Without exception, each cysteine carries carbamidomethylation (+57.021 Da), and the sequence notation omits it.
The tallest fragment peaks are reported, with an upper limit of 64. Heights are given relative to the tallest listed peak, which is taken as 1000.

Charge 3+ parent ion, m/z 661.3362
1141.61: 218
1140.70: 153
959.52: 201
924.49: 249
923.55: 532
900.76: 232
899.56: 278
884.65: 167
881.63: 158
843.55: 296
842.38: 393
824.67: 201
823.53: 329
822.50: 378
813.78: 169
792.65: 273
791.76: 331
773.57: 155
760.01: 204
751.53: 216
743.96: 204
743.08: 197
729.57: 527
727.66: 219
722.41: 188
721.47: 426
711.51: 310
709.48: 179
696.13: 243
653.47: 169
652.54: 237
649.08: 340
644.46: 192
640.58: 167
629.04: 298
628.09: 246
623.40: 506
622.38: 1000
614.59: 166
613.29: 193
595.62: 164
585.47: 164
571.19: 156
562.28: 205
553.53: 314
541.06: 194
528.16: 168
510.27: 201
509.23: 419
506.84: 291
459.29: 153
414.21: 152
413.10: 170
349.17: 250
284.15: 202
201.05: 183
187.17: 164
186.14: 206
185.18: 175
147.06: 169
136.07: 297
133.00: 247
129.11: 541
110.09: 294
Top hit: KLASVETLGCTTVICSDK [firm, 99%]
Elemental formula: C82H144N22O30S2
Matched intensity: 38%
Bonds covered: 11 of 17
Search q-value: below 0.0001
Fragment matches:
* 622.38 = y5
* 129.11 = y1-H2O
* 923.55 = y8
* 729.57 = b7
* 623.40 = y5 M+1
* 721.47 = y6
* 509.23 = y4
* 822.50 = y7
* 791.76 = y14++
* 711.51 = b7-H2O
* 899.56 = b9
* 349.17 = y3
* 924.49 = y8 M+1
* 722.41 = y6 M+1
* 147.06 = y1
* 1140.70 = y10

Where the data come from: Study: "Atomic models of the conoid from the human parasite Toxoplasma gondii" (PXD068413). The specimen is from Toxoplasma gondii. Protein cleavage by trypsin. These spectra were measured on Orbitrap Eclipse. Fragment m/z values are accurate only to about 0.5.